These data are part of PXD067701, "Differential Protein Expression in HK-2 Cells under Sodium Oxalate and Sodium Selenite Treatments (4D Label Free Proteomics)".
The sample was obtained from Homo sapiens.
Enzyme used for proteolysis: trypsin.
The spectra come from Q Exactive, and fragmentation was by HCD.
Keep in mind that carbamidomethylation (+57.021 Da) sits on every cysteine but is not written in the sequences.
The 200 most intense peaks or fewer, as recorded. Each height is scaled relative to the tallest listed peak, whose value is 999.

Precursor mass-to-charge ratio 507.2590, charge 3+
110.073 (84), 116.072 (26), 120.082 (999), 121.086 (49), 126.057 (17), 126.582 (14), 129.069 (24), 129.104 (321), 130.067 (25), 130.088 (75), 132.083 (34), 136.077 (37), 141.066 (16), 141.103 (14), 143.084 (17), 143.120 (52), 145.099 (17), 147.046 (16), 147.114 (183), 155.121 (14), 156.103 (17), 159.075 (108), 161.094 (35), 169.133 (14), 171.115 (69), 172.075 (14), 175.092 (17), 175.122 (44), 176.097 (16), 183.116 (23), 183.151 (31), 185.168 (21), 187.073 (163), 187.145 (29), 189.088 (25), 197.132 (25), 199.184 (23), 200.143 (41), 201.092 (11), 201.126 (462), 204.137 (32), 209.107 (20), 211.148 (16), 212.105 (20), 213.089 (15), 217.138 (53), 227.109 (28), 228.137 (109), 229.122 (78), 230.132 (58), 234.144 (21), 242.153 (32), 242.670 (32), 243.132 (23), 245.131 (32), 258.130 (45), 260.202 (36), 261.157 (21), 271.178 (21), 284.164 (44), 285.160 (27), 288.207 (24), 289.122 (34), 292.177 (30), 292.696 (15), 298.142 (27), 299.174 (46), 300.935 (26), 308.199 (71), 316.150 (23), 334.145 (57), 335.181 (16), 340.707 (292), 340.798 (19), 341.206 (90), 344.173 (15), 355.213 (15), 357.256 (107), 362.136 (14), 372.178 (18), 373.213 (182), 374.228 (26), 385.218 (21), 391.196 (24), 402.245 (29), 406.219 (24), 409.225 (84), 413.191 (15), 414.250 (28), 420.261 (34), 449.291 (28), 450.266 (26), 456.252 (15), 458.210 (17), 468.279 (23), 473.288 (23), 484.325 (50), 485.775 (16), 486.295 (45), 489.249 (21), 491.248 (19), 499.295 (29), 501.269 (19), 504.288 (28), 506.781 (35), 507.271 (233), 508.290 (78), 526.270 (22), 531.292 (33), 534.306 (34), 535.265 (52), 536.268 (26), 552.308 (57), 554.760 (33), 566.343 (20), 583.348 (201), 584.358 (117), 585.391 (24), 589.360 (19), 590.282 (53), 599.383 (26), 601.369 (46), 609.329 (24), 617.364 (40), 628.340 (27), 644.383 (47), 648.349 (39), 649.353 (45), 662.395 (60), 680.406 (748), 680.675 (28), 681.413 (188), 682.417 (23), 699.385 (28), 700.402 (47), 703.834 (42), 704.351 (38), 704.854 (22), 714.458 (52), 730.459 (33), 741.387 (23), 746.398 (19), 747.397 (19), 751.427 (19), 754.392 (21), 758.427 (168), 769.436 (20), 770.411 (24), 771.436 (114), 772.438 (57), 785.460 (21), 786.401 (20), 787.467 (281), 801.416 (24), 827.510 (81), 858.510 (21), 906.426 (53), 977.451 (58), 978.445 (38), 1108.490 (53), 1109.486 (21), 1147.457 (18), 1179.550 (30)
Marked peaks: 147.11 y1 +K; 260.20 y2 +L; 204.14 y3(2+) +F; 609.33 y5 +DS; 746.40 y6 +H; 906.43 y7 +C; 977.45 y8 +A; 1108.49 y9 +M; 554.76 y9(2+); 1179.55 y10 +A; 590.28 y10(2+); 703.83 y13(2+) +GGL; 171.12 b2 +IG; 228.14 b3 +G; 129.10 y1-H2O; 130.09 y1-NH3; 143.12 a2; 200.14 a3; 242.15 int. GLA; 299.17 int. GGLA; 110.07 immonium H; 120.08 immonium F; 121.09 immonium F 13C; 1109.49 y9 13C
Top hit: IGGLAMACHDSFLK
Estimated probability: 98%
Chemical formula: C66H106N18O19S2 | Theoretical neutral mass: 1518.7323 Da | Mass error: +15.0 ppm | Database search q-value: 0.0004 | From protein: Protein S100-A11 (S100A11, P31949) | Taxon: Homo sapiens | Neutral mass: 1518.755 Da | Specificity: one end was not made by the enzyme | Order not shown by the fragments: D10-S11